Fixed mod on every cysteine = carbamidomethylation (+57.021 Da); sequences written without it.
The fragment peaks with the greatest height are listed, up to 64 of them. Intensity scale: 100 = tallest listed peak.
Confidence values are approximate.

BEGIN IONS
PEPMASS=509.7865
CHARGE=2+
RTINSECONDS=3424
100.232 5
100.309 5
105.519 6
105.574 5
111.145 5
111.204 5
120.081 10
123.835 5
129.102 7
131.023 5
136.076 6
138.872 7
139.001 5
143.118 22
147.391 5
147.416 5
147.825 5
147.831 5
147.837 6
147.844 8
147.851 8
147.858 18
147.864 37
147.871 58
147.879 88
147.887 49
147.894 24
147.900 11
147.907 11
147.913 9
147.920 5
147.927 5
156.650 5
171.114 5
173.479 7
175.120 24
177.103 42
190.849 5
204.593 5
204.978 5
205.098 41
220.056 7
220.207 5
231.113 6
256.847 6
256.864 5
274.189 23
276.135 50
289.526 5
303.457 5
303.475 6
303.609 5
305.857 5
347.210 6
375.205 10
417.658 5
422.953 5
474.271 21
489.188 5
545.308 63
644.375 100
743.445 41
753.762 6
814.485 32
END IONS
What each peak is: 175.120: y1; 274.189: y2; 644.375: y6; 743.445: y7; 814.485: y8; 205.098: b2; 276.135: b3; 375.205: b4; 474.271: b5; 545.308: b6; 177.103: a2; 347.210: a4; 143.118: int. AV-CO; 171.114: int. AV; 120.081: imm(F)
Proposed sequence: GFAVVAAEVR
ID confidence: 0.99
Modified residues: none
Theoretical neutral mass: 1017.5607 Da
Precursor mass error: -2.2 ppm
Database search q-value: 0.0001
Precursor neutral mass: 1017.558 Da

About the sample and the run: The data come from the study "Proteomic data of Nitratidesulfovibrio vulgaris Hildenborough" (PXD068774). Species sampled: Nitratidesulfovibrio vulgaris str. Hildenborough. Sample conditions: strain: Hildenborough DSM 644; material: whole cell pellet; treatment: no sulfamethoxazole; dose: 0 µM; medium: hydrogen, acetate, sulfate; time: day 31, late stationary phase; extract: tryptic digest of crude extract. Protease: trypsin. Which instrument and fragmentation? Orbitrap Fusion and HCD.